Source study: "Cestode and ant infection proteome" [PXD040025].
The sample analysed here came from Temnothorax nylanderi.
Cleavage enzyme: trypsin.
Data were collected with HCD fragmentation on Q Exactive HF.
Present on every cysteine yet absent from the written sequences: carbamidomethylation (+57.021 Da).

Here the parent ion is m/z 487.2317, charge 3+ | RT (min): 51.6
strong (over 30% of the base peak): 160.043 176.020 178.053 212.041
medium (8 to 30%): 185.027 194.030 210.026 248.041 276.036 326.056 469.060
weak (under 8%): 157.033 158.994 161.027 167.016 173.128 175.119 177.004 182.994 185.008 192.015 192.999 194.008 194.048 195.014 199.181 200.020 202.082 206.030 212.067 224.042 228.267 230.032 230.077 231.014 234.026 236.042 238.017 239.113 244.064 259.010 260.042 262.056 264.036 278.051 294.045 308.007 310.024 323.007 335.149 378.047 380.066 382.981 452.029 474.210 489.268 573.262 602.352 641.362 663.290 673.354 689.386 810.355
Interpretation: SNIPTHFNVDCR 90%
Theoretical neutral mass: 1458.6674 Da
Precursor mass error: +4.0 ppm
Bond coverage: 7 of 11
Neutral mass: 1458.673 Da
Labelled peaks: {"175.119": "y1", "202.082": "b2", "335.149": "y2", "474.210": "y7^2", "573.262": "y9^2", "663.290": "y5", "810.355": "y6"}